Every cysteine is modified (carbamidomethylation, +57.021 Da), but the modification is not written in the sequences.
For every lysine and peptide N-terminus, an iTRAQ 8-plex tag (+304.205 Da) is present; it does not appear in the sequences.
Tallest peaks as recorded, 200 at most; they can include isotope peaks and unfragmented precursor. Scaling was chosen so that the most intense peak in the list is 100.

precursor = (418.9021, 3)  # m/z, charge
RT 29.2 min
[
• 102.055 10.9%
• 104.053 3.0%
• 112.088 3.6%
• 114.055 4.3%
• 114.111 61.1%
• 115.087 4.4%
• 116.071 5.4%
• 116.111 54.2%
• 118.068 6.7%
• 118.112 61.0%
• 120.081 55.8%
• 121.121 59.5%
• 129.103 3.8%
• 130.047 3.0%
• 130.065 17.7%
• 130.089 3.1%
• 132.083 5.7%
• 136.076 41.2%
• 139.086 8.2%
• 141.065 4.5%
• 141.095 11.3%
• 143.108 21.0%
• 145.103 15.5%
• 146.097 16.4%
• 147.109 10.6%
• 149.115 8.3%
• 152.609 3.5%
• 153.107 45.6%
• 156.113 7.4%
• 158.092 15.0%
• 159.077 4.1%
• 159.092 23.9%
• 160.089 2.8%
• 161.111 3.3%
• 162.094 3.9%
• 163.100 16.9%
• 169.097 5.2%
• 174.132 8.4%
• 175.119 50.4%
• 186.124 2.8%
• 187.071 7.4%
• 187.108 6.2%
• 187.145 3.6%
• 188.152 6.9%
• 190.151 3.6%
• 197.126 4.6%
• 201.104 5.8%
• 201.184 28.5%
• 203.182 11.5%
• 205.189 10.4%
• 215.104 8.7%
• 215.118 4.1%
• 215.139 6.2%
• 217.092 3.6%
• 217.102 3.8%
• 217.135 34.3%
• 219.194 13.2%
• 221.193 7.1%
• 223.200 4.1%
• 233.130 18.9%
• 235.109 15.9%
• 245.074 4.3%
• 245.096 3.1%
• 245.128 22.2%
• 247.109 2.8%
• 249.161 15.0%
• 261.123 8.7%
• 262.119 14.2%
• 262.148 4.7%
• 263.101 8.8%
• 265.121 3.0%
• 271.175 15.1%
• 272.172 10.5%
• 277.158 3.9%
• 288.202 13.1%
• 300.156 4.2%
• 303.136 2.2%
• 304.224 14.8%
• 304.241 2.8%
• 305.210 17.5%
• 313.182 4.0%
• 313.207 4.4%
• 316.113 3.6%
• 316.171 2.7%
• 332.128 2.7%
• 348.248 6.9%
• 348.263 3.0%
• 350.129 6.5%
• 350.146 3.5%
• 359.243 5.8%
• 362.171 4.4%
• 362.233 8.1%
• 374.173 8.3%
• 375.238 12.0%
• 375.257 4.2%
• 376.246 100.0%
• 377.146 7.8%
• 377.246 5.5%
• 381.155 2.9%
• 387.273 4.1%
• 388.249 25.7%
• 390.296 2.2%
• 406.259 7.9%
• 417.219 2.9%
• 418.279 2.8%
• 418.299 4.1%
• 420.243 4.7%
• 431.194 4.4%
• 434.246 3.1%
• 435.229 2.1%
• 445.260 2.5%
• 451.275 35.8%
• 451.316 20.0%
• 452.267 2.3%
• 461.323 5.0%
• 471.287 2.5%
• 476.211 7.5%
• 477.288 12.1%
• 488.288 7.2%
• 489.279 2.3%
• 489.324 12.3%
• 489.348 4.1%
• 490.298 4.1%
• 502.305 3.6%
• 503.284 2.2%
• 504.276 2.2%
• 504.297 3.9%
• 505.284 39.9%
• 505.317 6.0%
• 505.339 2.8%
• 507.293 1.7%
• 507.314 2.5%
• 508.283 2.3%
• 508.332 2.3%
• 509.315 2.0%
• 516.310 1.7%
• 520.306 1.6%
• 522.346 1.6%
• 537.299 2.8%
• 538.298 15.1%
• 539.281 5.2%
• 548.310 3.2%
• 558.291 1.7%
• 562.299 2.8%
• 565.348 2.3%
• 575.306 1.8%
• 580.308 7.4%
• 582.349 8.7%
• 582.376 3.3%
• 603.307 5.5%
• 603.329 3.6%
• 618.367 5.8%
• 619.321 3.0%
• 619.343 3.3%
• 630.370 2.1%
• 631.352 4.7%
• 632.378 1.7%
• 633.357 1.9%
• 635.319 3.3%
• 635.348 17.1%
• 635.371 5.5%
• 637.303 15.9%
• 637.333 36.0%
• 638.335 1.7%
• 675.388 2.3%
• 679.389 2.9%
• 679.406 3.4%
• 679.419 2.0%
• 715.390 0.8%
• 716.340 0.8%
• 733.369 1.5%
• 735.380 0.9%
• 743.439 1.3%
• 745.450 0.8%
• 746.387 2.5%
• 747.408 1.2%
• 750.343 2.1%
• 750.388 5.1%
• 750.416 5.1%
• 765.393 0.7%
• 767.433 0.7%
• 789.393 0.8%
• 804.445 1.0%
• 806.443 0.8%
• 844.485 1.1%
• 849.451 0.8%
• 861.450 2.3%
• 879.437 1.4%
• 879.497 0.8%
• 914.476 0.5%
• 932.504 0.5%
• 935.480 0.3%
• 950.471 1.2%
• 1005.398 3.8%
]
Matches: {"AELGEYIR": "high, 99%"}
Chemical formula: C49[13C]7H91N14[15N]O17; Monoisotopic mass: 1253.6923 Da; Error: -6.2 ppm; Bond coverage: 7 of 7; From protein: AAA+ ATPase domain-containing protein (DYNC1H1, A0ABI7XU61); Neutral mass: 1253.684 Da
Labelled peaks:
  102.055 imm(E)
  112.088 imm(R-NH3)
  114.111 tag reporter
  116.111 tag reporter
  118.112 tag reporter
  121.121 tag reporter
  136.076 imm(Y)
  158.092 y1-NH3
  175.119 y1
  271.175 y2-NH3
  288.202 y2
  300.156 int ELG
  305.210 cleaved tag
  348.248 a1
  376.246 b1
  377.246 b1 M+1
  434.246 y3-NH3
  451.275 y3
  477.288 a2
  505.284 b2
  562.299 y4-H2O
  580.308 y4
  618.367 b3
  619.321 y5-H2O
  637.333 y5
  638.335 y5 M+1
  675.388 b4
  750.416 y6
  804.445 b5
  861.450 y7-H2O

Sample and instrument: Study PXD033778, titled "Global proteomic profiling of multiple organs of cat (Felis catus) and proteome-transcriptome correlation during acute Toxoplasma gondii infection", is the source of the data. The sample was prepared from Felis catus. Proteins were subjected to digestion with trypsin. Data were collected on TripleTOF 5600.